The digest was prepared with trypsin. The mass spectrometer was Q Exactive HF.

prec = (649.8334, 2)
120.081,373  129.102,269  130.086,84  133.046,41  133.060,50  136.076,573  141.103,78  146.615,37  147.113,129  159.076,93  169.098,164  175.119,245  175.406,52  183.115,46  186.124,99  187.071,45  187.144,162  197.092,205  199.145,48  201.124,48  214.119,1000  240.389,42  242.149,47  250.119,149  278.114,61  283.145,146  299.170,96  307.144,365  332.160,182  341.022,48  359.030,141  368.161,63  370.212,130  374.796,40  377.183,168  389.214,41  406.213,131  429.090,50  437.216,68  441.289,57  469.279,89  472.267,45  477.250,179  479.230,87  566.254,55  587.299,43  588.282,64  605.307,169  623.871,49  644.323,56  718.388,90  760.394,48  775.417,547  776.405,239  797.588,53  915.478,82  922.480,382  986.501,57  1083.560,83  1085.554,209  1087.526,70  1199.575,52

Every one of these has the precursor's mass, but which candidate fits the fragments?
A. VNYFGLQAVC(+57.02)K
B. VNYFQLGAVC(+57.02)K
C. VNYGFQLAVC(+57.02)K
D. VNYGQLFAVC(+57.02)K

A

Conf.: 99%
Explained peaks: y(1) = 147.113 | y(2) = 307.144 | y(3) = 406.213 | y(4) = 477.250 | y(5) = 605.307 | y(6) = 718.388 | y(7) = 775.417 | y(8) = 922.480 | y(9) = 1085.554 | y(10) = 1199.575 | b(2) = 214.119 | b(3) = 377.183 | y(1)-H2O = 129.102 | y(1)-NH3 = 130.086 | y(5)-NH3 = 588.282 | b(2)-NH3 = 197.092 | a(2) = 186.124 | LQ internal = 242.149 | NY-CO internal = 250.119 | NY internal = 278.114 | GLQ internal = 299.170 | YFG internal = 368.161 | GLQA internal = 370.212 | immonium F = 120.081 | immonium Y = 136.076